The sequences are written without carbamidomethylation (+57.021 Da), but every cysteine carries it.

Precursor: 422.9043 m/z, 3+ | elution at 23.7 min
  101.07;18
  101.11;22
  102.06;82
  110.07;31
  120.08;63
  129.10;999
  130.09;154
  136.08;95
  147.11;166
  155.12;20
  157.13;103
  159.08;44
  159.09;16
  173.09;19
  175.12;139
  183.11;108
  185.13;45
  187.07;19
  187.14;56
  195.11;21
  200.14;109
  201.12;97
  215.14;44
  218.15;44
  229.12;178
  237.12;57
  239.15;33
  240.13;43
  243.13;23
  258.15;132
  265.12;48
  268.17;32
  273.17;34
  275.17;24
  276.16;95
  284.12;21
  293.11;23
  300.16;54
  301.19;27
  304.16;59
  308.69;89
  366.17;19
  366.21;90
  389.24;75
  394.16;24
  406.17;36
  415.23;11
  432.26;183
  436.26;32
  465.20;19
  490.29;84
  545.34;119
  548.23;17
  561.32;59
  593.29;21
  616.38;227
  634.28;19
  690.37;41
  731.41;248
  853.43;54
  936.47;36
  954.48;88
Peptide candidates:
1. IAKTYEATLEK [high, 99%]
Theoretical neutral mass: 1265.6867 Da; Precursor error: +3.4 ppm; Bond coverage: 9 of 10
Peak labels:
- y1-H2O, 129.10
- y1, 147.11
- y1-NH3, 130.09
- y2-H2O, 258.15
- a2, 157.13
- y2, 276.16
- immonium Y, 136.08
- y8, 954.48
- y4, 490.29
- immonium E, 102.06
- y3, 389.24
- y5, 561.32
- y7, 853.43
- b2, 185.13
- y6, 690.37
- y8-H2O, 936.47
- internal-AKT, 301.19
- internal-TYE, 394.16
- immonium K, 101.11
- internal-TYEA, 465.20

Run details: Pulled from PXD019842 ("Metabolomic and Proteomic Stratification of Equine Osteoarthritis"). Source organism: Equus caballus. Conditions of this sample: material: synovial fluid; extract: native (no depletion). The digesting enzyme was trypsin. Mass spectrometer: Q Exactive.